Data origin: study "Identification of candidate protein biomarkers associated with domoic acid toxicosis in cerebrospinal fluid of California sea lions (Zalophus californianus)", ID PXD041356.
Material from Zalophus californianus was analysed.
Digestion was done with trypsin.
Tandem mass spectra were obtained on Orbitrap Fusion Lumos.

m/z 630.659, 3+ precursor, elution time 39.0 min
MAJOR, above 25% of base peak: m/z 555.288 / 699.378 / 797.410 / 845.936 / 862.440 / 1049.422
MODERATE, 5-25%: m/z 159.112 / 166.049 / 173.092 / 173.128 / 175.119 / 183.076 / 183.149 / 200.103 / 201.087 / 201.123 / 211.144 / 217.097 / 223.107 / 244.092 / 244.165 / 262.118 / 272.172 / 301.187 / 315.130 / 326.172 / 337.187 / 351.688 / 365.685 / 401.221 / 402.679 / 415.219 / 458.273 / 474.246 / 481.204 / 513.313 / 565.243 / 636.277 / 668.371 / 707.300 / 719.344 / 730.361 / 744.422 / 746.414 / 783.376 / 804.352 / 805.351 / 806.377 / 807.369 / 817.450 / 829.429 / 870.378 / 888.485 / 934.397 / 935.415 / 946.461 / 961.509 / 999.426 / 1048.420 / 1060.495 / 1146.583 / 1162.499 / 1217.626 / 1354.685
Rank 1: AQPPAAHAGQVYGEQLPR [confident, 99%]
Formula: C83H128N26O25
Calculated mass: 1888.9544 Da
Bond coverage: 11 of 17
Protein: Caskin-1 (CASKIN1, A0A6J2EDT7)
What each peak is: 845.936 is y_16^2+ | 862.440 is y_7 | 699.378 is y_6 | 797.410 is y_15^2+ | 200.103 is b_2 | 1146.583 is y_10 | 175.119 is y_1 | 1217.626 is y_11 | 183.149 is internal LP-CO | 183.076 is b_2-NH3 | 961.509 is y_8 | 1354.685 is y_12 | 272.172 is y_2 | 474.246 is internal PPAAH | 513.313 is y_4 | 211.144 is internal LP | 315.130 is internal GEQ | 337.187 is internal PPAA